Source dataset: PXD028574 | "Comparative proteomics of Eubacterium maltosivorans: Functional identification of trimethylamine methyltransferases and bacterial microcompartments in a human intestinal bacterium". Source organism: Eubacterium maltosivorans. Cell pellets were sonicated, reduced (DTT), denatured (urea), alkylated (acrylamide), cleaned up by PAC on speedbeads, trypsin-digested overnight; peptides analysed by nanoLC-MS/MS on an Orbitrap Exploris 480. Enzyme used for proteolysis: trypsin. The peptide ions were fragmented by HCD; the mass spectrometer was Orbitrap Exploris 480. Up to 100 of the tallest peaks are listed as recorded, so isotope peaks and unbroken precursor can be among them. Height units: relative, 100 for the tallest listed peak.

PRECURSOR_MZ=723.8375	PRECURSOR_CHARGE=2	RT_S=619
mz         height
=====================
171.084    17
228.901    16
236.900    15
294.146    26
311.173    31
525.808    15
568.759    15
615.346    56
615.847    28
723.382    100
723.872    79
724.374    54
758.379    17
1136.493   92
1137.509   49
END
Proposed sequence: NPVPMTREEMDK
How sure: about even
Precursor neutral mass: 1445.660 Da
Assigned peaks:
- b3-NH3, 294.146
- b3, 311.173
- y9++, 568.759
- y9, 1136.493